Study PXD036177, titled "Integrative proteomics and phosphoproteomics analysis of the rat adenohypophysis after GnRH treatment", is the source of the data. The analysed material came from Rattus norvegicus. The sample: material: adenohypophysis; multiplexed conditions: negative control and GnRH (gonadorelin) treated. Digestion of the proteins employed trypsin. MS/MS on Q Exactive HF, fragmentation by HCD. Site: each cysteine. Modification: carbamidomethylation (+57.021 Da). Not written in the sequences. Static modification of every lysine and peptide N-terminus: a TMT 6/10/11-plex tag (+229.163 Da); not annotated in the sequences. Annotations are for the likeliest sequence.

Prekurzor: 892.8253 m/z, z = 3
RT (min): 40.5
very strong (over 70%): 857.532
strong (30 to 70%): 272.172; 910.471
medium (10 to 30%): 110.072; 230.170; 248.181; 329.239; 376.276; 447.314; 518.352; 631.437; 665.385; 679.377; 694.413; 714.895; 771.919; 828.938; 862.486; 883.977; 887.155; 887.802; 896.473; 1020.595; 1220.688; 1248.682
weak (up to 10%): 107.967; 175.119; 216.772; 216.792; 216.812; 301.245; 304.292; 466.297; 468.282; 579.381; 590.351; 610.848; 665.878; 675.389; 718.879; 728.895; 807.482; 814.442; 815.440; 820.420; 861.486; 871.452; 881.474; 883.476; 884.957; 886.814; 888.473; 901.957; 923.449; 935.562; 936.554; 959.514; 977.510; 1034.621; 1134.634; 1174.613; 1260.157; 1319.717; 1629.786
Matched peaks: y1+ +K = 376.276 | y2+ +A = 447.314 | y3+ +A = 518.352 | y4+ +I = 631.437 | y6+ +PE = 857.532 | y7+ +Y = 1020.595 | y8+ +N = 1134.634 | y9+ +N = 1248.682 | y10+ +A = 1319.717 | y11++ +H = 728.895 | y14++ +VGE = 871.452 | y19++ = 1174.613 | b1+ +V = 329.239 | b2+ +H = 466.297 | b3+ +L = 579.381 | b4+ +D = 694.413 | b6+ +IQ = 935.562 | b6++ = 468.282 | b7+ +V = 1034.621 | b9+ +GE = 1220.688 | b9++ = 610.848 | b10++ +H = 679.377 | b11++ +A = 714.895 | b12++ +N = 771.919 | b13++ +N = 828.938 | b14++ +Y = 910.471 | b13-NH3++ = 820.420 | b14-NH3++ = 901.957 | a1+ = 301.245 | prec-H2O+++ = 886.814 | prec-NH3+++ = 887.155 | imm. H = 110.072 | intact tag = 230.170
Possible sequences:
1) VHLDIQVGEHANNYPEIAAK	0.99
Elemental formula: C114[13C]8H192N30[15N]2O35 | Calculated monoisotopic mass: 2675.4437 Da | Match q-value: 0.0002 | Measured neutral mass: 2675.454 Da